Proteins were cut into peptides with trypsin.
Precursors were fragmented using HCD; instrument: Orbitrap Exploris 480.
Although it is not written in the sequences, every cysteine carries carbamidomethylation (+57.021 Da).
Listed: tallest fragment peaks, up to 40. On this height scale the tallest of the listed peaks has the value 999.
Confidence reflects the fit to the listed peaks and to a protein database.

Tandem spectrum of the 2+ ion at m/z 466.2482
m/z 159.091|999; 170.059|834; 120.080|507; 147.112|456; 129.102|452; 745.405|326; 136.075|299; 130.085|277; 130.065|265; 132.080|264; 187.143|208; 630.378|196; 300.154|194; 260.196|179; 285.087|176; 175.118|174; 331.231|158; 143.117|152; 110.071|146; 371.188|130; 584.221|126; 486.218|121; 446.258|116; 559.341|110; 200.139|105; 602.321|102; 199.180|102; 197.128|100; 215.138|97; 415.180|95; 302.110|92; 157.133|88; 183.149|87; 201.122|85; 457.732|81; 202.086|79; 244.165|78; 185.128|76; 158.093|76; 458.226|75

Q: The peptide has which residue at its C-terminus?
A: Lysine, K.

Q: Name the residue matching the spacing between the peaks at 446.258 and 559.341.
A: Gap of 113.083 observed, consistent with residue mass 113.084 for leucine or isoleucine (L/I).

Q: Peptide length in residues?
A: 8 residues in total.

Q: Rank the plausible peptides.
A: WDALDALK, 99%

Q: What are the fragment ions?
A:
m/z 159.091: Imm-W
m/z 147.112: y1
m/z 129.102: y1-H2O
m/z 745.405: y7
m/z 130.085: y1-NH3
m/z 630.378: y6
m/z 300.154: internal-DAL
m/z 260.196: y2
m/z 331.231: y3
m/z 371.188: internal-ALDA
m/z 446.258: y4
m/z 559.341: y5
m/z 415.180: internal-DALD
m/z 302.110: b2
m/z 457.732: precursor-NH3++

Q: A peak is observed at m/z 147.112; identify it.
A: m/z 147.112 is assigned as y1, that is, the last residue (K), charge 1+.

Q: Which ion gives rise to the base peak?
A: The peak at m/z 159.091 is the ion Imm-W, which here means the immonium ion of tryptophan.

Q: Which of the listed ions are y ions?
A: y1, y2, y3, y4, y5, y6 and y7.